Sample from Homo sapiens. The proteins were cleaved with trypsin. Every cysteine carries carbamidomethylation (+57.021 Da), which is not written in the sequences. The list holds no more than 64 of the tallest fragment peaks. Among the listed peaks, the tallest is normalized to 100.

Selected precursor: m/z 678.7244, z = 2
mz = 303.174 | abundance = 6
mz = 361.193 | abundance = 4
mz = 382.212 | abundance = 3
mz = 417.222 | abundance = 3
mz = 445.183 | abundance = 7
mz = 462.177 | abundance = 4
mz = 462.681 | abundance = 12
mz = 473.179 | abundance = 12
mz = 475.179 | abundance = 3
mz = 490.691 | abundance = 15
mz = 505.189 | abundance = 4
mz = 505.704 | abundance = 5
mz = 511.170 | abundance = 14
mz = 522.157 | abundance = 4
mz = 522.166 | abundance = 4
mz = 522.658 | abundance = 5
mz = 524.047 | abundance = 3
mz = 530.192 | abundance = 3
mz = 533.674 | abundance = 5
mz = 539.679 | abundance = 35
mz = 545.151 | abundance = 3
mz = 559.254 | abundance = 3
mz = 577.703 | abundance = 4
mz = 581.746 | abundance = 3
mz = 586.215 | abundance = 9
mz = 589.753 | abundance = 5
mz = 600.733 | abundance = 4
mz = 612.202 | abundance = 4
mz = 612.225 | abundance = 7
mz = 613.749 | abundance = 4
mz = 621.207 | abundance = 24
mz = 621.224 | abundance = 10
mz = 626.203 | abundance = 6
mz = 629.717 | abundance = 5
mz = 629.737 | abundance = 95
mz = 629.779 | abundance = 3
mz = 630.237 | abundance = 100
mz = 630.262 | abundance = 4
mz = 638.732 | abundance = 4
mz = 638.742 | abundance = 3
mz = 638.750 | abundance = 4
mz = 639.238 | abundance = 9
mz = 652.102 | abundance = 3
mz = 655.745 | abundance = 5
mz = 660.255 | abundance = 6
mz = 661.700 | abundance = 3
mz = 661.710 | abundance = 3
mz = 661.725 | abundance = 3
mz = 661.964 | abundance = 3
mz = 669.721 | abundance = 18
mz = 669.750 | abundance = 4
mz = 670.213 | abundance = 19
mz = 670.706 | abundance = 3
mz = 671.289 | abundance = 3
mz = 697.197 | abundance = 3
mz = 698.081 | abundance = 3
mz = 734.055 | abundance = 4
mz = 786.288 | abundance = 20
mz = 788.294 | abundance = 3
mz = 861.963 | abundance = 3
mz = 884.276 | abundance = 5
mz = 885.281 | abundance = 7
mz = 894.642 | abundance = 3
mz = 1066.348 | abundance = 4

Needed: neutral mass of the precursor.
M = (m/z − 1.00728) × 2 = 1355.434 Da.

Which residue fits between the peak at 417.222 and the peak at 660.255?
Spacing 243.033 -> tyrosine (Y) with phosphorylation, residue mass 243.030.

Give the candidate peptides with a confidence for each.
DYGHGS(+79.97)Y(+79.97)GGQR
Conf.: 99%

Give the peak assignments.
y2 = 303.174, y4 = 417.222, a4 = 445.183, y8-H3PO4++ = 462.177, b4 = 473.179, y9-H3PO4++ = 490.691, y8++ = 511.170, b5 = 530.192, y9++ = 539.679, y10-H2O++ = 612.202, y10++ = 621.207, p-H3PO4++ = 629.737, p-H3PO4++ isotope = 630.237, y5 = 660.255, p-H2O++ = 669.721, p-NH3++ = 670.213, b6 = 697.197, y7-H3PO4 = 786.288, y7 = 884.276